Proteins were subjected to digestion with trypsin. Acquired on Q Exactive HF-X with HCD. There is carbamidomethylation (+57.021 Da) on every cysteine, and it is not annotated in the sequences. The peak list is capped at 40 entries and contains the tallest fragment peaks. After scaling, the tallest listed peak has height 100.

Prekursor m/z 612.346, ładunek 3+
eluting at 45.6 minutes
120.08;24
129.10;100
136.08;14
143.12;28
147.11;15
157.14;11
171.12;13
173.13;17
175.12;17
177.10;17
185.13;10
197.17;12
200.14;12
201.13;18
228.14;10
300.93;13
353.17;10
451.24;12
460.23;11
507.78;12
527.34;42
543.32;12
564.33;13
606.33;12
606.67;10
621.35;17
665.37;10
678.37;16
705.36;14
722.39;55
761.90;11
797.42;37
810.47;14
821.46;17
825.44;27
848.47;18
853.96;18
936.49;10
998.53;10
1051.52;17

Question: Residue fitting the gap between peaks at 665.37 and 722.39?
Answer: gap=57.02; residue=glycine (G); residue mass=57.02

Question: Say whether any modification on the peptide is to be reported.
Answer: Modifications to report: none.

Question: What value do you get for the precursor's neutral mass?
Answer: In daltons, 1834.016, from (m/z − 1.00728) × 3.

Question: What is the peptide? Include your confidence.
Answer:
1. KLAITEKDDVGTLFER, 0.99

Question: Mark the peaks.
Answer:
120.08 → imm(F)
175.12 → y1
451.24 → y3
460.23 → y8-NH3++
507.78 → b9++
564.33 → y4
606.67 → precursor-NH3+++
665.37 → y5
705.36 → y12++
722.39 → y6
761.90 → y13++
797.42 → y14++
821.46 → y7
853.96 → y15++
936.49 → y8
1051.52 → y9

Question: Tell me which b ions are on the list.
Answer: b9.